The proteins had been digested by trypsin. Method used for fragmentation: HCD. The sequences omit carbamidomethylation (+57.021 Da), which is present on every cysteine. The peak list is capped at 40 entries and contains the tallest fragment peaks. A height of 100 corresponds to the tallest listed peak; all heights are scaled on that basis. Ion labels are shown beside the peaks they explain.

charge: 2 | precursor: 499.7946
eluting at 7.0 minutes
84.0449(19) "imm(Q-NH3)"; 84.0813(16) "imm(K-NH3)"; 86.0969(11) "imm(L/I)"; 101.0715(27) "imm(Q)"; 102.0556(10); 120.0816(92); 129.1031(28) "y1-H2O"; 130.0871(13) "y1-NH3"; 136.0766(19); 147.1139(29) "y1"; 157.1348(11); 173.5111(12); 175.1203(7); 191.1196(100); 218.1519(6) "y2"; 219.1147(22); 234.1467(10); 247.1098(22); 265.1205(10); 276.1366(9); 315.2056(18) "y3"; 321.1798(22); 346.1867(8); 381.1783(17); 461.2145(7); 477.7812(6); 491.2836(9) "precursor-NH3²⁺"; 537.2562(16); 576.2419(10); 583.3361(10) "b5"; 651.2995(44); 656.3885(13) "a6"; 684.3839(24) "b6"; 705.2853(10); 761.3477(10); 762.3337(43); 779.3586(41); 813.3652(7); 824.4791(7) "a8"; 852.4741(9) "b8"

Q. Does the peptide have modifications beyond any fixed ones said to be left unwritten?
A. No, nothing to report.

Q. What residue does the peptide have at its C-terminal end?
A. K (lysine).

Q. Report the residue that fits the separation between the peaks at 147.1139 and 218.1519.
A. The observed gap, 71.0380, agrees with the residue mass of alanine (A), 71.0371.

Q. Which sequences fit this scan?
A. RQLANTPAK 0.99

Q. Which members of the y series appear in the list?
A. y1, y2 and y3.

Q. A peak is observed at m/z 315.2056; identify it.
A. mz=315.2056; ion=y3; description=the last 3 residues (PAK), charge 1+